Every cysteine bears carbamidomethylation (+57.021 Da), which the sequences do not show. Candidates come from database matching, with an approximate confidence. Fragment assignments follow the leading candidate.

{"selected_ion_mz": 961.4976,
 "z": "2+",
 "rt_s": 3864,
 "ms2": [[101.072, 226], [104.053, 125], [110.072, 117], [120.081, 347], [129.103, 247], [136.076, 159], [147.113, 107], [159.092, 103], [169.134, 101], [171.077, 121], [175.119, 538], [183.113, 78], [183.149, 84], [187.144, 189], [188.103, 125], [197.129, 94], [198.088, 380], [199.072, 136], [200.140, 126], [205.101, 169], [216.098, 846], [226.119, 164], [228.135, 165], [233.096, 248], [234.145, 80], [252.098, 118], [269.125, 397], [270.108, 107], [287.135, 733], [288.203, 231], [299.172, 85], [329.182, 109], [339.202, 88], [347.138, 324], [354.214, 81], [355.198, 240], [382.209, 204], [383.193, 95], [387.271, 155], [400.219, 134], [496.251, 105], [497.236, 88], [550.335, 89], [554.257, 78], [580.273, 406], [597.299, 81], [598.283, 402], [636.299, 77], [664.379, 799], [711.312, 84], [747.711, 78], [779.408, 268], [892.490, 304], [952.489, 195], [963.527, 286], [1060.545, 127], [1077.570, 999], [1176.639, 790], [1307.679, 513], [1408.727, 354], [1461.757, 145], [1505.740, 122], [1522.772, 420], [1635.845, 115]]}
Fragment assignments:
* 101.072 = a1
* 104.053 = Imm-M
* 136.076 = Imm-Y
* 175.119 = y1
* 188.103 = a2
* 198.088 = b2-18
* 199.072 = b2-17
* 200.140 = int LN-28
* 205.101 = int TM-28
* 216.098 = b2
* 228.135 = int LN
* 233.096 = int TM
* 269.125 = b3-18
* 270.108 = b3-17
* 287.135 = b3
* 288.203 = y2
* 299.172 = int ALN
* 329.182 = int LNT
* 347.138 = int NTM
* 382.209 = b4-18
* 383.193 = b4-17
* 387.271 = y3
* 400.219 = b4
* 496.251 = b5-18
* 497.236 = b5-17
* 550.335 = y4
* 597.299 = b6-18
* 598.283 = b6-17
* 664.379 = y5
* 779.408 = y6
* 892.490 = y7
* 952.489 = precursor-18^2
* 963.527 = y8
* 1060.545 = y9-17
* 1077.570 = y9
* 1176.639 = y10
* 1307.679 = y11
* 1408.727 = y12
* 1505.740 = y13-17
* 1522.772 = y13
* 1635.845 = y14
Leading candidate: QSALNTMVNALDNYVIR [99%]
Bond coverage: 15 of 16
Measured neutral mass: 1920.981 Da

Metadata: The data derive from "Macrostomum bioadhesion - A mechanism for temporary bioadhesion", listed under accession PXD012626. The specimen is from Macrostomum lignano. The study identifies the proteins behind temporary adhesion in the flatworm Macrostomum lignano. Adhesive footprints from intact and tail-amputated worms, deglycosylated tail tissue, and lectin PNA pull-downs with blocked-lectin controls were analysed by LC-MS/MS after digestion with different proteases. The sample: strain: DV1; material: tail tissue; extract: deglycosylated. The sample was digested using trypsin. Acquisition: HCD on Q Exactive.